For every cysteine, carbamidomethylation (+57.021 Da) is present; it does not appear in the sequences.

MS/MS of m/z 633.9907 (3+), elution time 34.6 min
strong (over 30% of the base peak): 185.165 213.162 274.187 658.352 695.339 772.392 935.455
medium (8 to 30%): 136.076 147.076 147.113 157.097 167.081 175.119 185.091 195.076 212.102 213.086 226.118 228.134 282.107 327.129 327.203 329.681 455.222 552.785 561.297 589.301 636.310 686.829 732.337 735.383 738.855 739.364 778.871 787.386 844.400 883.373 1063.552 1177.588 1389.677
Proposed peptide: VINPSPDNKYNPGTEVR - high, 99%
Modified residues: none; Theoretical neutral mass: 1898.9486 Da; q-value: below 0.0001; From protein: Sushi, von Willebrand factor type A, EGF and pentraxin domain-containing protein 1 (DPMN_082738, A0A9D3Y9T2); Species: Dreissena polymorpha; Precursor neutral mass: 1898.950 Da; Order taken from the database: V1-I2, P6-D7, G13-E15
Ion assignments: 136.08 is immonium Y, 157.10 is internal PS-CO, 167.08 is internal PS-H2O, 175.12 is y1, 185.09 is internal PS, 185.17 is a2, 212.10 is internal NP, 213.09 is internal PD, 213.16 is b2, 228.13 is internal IN, 274.19 is y2, 327.13 is internal PDN, 327.20 is b3, 329.68 is y6 2+, 455.22 is internal PDNK, 561.30 is y5, 589.30 is y10 2+, 658.35 is y6, 686.83 is y12-NH3 2+, 695.34 is y12 2+, 738.86 is y13 2+, 772.39 is y7, 778.87 is y14-NH3 2+, 787.39 is y14 2+, 844.40 is y15 2+, 935.46 is y8, 1063.55 is y9, 1177.59 is y10, 1389.68 is y12

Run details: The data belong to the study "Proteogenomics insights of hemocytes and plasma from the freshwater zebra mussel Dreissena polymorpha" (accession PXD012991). The sample was taken from Dreissena polymorpha. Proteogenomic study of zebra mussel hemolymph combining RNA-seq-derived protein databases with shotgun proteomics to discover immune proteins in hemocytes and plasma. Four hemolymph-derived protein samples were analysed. Proteolysis was carried out with trypsin. The measurements were made on Q Exactive.